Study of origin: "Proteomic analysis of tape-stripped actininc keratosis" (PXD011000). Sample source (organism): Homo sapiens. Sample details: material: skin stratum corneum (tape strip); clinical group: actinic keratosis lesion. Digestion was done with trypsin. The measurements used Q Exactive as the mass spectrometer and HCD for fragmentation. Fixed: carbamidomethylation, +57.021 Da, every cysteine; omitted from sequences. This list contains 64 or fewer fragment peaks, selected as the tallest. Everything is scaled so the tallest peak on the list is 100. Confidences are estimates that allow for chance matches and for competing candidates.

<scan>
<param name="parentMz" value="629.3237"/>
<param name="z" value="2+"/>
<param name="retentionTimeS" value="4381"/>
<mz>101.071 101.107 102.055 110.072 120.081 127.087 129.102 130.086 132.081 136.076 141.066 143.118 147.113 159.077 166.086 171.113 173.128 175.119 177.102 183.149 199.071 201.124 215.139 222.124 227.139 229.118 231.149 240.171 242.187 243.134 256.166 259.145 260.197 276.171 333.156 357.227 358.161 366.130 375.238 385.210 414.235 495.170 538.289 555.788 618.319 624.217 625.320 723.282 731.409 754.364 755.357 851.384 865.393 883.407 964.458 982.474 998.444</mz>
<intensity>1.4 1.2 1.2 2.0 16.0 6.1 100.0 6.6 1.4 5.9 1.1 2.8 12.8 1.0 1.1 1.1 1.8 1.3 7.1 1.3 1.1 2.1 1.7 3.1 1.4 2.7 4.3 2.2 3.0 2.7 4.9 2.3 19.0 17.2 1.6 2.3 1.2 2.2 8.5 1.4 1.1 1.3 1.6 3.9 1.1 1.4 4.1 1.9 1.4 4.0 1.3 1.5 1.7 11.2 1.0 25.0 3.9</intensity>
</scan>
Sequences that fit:
* FKVEESYDLK (prob. 99%)
Modified residues: none; Calculated monoisotopic mass: 1256.6289 Da; From protein: Serpin B3 (SERPINB3, P29508); Location: 287-296; Taxon: Homo sapiens; Observed mass: 1256.633 Da; Order not shown by the fragments: Y7-D8
Explained peaks: 101.11 -> K immonium, 102.06 -> E immonium, 120.08 -> F immonium, 129.10 -> y1-H2O, 130.09 -> y1-NH3, 136.08 -> Y immonium, 147.11 -> y1, 201.12 -> VE-CO internal, 229.12 -> VE internal, 242.19 -> y2-H2O, 259.15 -> b2-NH3, 260.20 -> y2, 276.17 -> b2, 357.23 -> b3-H2O, 358.16 -> VEE internal, 366.13 -> SYD internal, 375.24 -> b3, 495.17 -> ESYD internal, 538.29 -> y4, 555.79 -> y9++, 625.32 -> y5, 754.36 -> y6, 964.46 -> y8-H2O, 982.47 -> y8, 998.44 -> b8